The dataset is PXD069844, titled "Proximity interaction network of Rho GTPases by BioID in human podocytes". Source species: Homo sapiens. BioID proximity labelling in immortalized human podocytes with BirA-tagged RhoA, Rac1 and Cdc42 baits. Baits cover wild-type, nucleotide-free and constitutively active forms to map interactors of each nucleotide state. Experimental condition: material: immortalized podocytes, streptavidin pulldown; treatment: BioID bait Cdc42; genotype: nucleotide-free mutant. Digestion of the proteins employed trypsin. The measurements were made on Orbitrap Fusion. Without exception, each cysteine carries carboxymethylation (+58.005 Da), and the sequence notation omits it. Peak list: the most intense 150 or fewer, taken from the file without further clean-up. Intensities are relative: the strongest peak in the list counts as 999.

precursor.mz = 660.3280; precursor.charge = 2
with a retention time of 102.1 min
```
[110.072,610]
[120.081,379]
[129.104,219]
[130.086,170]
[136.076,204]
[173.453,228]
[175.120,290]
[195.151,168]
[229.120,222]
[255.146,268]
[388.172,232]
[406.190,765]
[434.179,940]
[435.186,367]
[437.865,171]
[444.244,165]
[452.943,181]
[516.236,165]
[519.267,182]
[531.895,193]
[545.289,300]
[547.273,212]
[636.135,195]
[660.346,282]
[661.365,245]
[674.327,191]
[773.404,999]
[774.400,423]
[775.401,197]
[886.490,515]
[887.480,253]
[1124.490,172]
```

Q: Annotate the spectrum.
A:
175.120,y1 +R
545.289,y4 +WSP
674.327,y5 +E
773.404,y6 +V
886.490,y7 +I
434.179,b4
547.273,b5 +I
255.146,y2-NH3
516.236,b9-NH3^2
406.190,a4
229.120,internal-VE
110.072,H immonium
435.186,b4 isotope

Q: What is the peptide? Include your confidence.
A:
- [Gln->pyro-Glu]-QNAHIVEWSPR [99%]

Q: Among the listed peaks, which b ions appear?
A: b4 and b5.

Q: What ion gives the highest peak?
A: m/z 773.404, ion y6, the last 6 residues (VEWSPR), charge 1+.

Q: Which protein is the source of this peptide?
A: p21-activated protein kinase-interacting protein 1 (PAK1IP1, Q9NWT1), residues 165 to 175.